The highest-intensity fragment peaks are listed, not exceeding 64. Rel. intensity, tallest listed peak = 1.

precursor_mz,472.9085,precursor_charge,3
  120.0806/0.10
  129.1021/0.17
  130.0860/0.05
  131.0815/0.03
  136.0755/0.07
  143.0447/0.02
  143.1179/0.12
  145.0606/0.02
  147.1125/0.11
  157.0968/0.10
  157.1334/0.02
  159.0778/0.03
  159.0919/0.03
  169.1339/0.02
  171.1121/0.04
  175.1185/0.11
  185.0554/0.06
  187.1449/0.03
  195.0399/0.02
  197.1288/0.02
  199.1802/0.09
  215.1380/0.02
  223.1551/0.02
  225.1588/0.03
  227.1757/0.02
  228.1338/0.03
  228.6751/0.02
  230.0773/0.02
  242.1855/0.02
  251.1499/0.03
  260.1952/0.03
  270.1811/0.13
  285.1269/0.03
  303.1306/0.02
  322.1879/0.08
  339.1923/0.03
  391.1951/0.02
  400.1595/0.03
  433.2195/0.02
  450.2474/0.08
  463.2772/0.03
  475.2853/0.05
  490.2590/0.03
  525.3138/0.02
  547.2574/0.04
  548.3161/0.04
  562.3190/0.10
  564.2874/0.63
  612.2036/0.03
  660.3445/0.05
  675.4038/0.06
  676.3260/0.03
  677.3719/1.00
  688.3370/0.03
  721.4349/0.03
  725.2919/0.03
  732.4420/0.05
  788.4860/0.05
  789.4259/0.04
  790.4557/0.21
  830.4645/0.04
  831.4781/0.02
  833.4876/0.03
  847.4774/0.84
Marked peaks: 147.1125: y1 +K, 260.1952: y2 +I, 475.2853: y5 +GSA, 562.3190: y6 +S, 675.4038: y7 +L, 788.4860: y8 +L, 463.2772: y9²⁺ +H, 230.0773: b2 +DN, 129.1021: y1-H2O, 130.0860: y1-NH3, 242.1855: y2-H2O, 612.2036: b5-NH3, 725.2919: b6-NH3, 120.0806: imm. F
Rank 1: DNDFHLLSGSAIK (prob. 90%)
PTMs: none
Elemental formula: C62H97N17O21
Mass error: -0.6 ppm
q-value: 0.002
Measured neutral mass: 1415.704 Da
Residues the ladder does not order: D1-N2, D3-F4, G9-A11

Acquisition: The sample was digested using trypsin. The instrument in this experiment was Q Exactive HF; ions were fragmented by HCD.